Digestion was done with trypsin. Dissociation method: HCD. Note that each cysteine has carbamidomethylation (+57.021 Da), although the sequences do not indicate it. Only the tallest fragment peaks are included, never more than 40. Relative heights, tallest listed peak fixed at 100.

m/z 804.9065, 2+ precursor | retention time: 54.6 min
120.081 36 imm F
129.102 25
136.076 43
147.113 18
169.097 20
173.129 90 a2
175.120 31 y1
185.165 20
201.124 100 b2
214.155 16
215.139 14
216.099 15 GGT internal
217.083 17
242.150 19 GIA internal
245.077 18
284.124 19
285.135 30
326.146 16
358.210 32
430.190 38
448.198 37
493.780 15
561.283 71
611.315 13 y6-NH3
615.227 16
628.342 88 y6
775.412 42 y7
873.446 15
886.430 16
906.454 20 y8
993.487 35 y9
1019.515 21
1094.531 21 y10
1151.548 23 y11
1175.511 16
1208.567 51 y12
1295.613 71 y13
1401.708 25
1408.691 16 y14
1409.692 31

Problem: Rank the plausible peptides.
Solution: {"TVLSGGTSMFPGIADR": "99%"}

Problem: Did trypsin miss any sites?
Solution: No.

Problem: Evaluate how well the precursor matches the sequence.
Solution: Calculated m/z: 804.9061; error: +0.4 ppm.

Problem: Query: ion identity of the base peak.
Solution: m/z 201.124 is identified as b2, representing the first 2 residues (TV), charge 1+.